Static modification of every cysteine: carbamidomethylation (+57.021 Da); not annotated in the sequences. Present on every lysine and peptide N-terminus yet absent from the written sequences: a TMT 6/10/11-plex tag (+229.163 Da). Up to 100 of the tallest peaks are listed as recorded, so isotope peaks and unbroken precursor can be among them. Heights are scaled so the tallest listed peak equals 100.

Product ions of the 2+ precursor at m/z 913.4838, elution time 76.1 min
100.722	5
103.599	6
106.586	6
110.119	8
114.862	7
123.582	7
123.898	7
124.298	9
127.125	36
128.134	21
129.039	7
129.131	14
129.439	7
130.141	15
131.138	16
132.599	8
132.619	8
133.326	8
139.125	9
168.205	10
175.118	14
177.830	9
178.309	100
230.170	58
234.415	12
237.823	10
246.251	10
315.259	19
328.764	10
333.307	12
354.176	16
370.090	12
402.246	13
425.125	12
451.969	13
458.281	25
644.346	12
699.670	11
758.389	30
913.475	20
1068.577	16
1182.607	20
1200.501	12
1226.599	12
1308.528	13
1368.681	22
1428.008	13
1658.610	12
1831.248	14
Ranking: {"LDGENPQQALEINR": "highly likely"}
Modifications: only the fixed ones
Calculated mass: 1824.9533 Da
Error: -0.1 ppm
Organism: Mus musculus
Order taken from the database: L1-D2, G3-E4, P6-A9, L10-E11, I12-N13
Annotation: 127.13 -> tag reporter; 128.13 -> tag reporter; 129.13 -> tag reporter; 130.14 -> tag reporter; 131.14 -> tag reporter; 175.12 -> y1; 230.17 -> tag ion; 315.26 -> a1; 354.18 -> internal PQQ; 402.25 -> y3; 458.28 -> b2; 644.35 -> b4; 758.39 -> b5; 1068.58 -> y9; 1182.61 -> b9; 1368.68 -> y12

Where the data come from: Organism of origin: Mus musculus. Experimental condition: material: jejunal tissue. Protease for the digest: trypsin. The instrument in this experiment was Orbitrap Fusion Lumos; ions were fragmented by HCD.